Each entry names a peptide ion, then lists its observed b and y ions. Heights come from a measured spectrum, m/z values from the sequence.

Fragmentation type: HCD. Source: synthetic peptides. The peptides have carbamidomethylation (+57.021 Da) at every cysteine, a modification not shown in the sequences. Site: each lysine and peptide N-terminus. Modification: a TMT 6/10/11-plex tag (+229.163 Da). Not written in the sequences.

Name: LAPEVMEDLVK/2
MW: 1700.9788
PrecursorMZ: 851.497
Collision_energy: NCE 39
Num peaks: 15
343.2543 999 b1
376.2757 929 y1
414.2914 769 b2
475.3441 210 y2
588.4282 360 y3
640.3867 240 b4
703.4551 170 y4
739.4551 160 b5
832.4977 150 y5
963.5382 190 y6
1062.6067 100 y7
1114.5652 240 b8
1227.6493 100 b9
1288.7020 360 y9
1359.7391 100 y10

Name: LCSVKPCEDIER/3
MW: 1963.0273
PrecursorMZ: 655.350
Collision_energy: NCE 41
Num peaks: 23
175.1190 999 y1
304.1616 70 y2
343.2543 290 b1
417.2456 889 y3
459.7029 10 y7^2
503.2849 200 b2
523.8253 599 b5^2
532.2725 200 y4
590.3170 270 b3
638.3318 90 y8^2
652.3669 40 b7^2
687.8661 40 y9^2
689.3854 230 b4
716.8882 70 b8^2
731.3821 70 y10^2
774.4017 659 b9^2
811.3974 130 y11^2
821.3458 60 y6
830.9438 30 b10^2
895.4651 90 b11^2
918.3986 519 y7
1275.6565 50 y8
1461.7568 10 y10

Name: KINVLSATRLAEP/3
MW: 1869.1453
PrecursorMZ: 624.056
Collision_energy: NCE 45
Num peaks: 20
116.0706 320 y1
294.2177 320 b1^2
350.7597 180 b2^2
407.7812 999 b3^2
457.3154 350 b4^2
513.8574 330 b5^2
557.3734 320 b6^2
585.3355 30 y5
587.4281 120 b1
592.8920 220 b7^2
643.4158 140 b8^2
721.4664 30 b9^2
814.5551 70 b3
844.4523 230 y8
913.6235 40 b4
957.5364 190 y9
1026.7075 30 b5
1056.6047 100 y10
1170.6477 90 y11
1283.7318 60 y12

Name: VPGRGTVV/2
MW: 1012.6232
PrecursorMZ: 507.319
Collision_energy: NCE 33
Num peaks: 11
118.0863 60 y1
217.1547 120 y2
320.2106 280 b4^2
329.2386 999 b1
343.2032 30 y7^2
348.7213 60 b5^2
399.2452 110 b6^2
448.7794 320 b7^2
483.3128 30 b3
588.3464 20 y6
685.3992 909 y7

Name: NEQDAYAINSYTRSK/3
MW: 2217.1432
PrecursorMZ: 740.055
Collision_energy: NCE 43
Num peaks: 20
344.2131 519 b1
376.2757 400 y1
463.3078 430 y2
473.2557 390 b2
485.7796 50 y6^2
542.8011 30 y7^2
599.3431 50 y8^2
601.3143 190 b3
634.8616 50 y9^2
716.3412 999 b4
720.4565 60 y4
751.9119 110 y11^2
787.3784 739 b5
883.5199 50 y5
950.4417 300 b6
970.5519 50 y6
1021.4788 210 b7
1084.5948 140 y7
1197.6790 90 y8
1268.7161 100 y9

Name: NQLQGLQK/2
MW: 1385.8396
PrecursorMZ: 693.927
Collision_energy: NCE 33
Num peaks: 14
344.2131 629 b1
376.2757 889 y1
472.2717 889 b2
504.3343 539 y2
585.3558 799 b3
617.4184 120 y3
674.4398 999 y4
713.4144 879 b4
770.4358 310 b5
802.4984 859 y5
883.5199 599 b6
915.5825 649 y6
1011.5784 579 b7
1043.6411 360 y7

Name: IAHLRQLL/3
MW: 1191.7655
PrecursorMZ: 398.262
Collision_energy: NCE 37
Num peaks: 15
132.1019 140 y1
245.1860 20 y2
276.1788 210 b3^2
332.7208 30 b4^2
343.2543 549 b1
410.7714 679 b5^2
414.2914 999 b2
474.8007 220 b6^2
529.3456 260 y4
531.3427 20 b7^2
551.3503 270 b3
642.4297 280 y5
664.4344 60 b4
779.4886 30 y6
850.5258 20 y7

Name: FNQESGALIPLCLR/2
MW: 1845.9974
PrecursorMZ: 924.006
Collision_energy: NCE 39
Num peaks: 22
175.1190 799 y1
288.2030 190 y2
377.2386 659 b1
448.2337 130 y3
491.2816 490 b2
561.3177 50 y4
619.3401 390 b3
658.3705 999 y5
748.3827 340 b4
771.4545 190 y6
835.4147 130 b5
884.5386 130 y7
892.4362 340 b6
955.5757 70 y8
963.4733 769 b7
1012.5972 180 y9
1076.5574 719 b8
1099.6293 360 y10
1189.6415 340 b9
1228.6719 210 y11
1356.7303 90 y12
1470.7733 140 y13

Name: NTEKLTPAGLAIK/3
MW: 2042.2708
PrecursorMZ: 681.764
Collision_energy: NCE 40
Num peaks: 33
344.2131 230 b1
376.2757 929 y1
445.2608 120 b2
449.7998 30 y7^2
466.2843 470 b4^2
489.3598 480 y2
500.3236 20 y8^2
522.8263 619 b5^2
560.3969 609 y3
573.3502 899 b6^2
574.3034 260 b3
621.8765 50 b7^2
657.3951 240 b8^2
673.4810 140 y4
685.9058 500 b9^2
730.5024 400 y5
735.4946 60 y10^2
742.4479 380 b10^2
777.9664 290 b11^2
800.0159 40 y11^2
801.5396 250 y6
834.5084 50 b12^2
850.5397 50 y12^2
898.5923 999 y7
931.5613 180 b4
999.6400 250 y8
1044.6454 150 b5
1112.7241 100 y9
1145.6930 160 b6
1313.7830 30 b8
1370.8044 50 b9
1483.8884 30 b10
1554.9255 30 b11

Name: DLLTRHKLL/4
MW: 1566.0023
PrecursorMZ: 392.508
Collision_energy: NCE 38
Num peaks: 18
132.1019 60 y1
245.1860 40 y2
322.5292 40 b6^3
345.1971 999 b1
370.2550 30 y4^2
414.7607 320 b5^2
441.6151 190 b7^3
448.3056 50 y5^2
458.2812 539 b2
479.3098 10 b8^3
483.2901 90 b6^2
498.8294 410 y6^2
555.3715 90 y7^2
571.3653 120 b3
602.4438 40 y3
672.4130 40 b4
739.5027 30 y4
828.5141 20 b5